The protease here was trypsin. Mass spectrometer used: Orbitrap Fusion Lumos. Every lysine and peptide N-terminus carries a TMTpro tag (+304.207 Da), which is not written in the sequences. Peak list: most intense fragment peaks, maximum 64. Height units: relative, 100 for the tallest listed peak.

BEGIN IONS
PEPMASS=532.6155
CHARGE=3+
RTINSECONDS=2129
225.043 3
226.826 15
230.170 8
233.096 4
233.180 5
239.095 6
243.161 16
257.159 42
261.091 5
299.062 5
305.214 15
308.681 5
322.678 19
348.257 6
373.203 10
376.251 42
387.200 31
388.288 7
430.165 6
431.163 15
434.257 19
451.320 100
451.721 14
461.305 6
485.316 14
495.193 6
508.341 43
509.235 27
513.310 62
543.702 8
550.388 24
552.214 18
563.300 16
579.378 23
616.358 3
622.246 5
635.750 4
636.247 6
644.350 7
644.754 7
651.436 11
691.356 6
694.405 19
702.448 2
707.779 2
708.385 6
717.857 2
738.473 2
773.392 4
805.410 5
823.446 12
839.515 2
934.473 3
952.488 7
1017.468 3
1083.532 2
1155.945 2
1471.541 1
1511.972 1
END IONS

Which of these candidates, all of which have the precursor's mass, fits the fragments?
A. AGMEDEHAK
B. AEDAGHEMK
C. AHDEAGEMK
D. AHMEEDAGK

It's D: AHMEEDAGK. Matched fragment ions of the b and y series: 2 for A, 3 for B, 5 for C and 17 for D.

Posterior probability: 99%
Assignments:
451.320: y1
513.310: b2
508.341: y2
257.159: b2^2+
376.251: b1
387.200: b4^2+
509.235: b6^2+
579.378: y3
694.405: y4
322.678: b3^2+
305.214: whole tag
451.721: b5^2+
485.316: a2
823.446: y5
952.488: y6
644.350: b3
348.257: a1
261.091: internal ME
233.096: internal ME-28
773.392: b4
616.358: a3
1017.468: b6
934.473: y6-18
1083.532: y7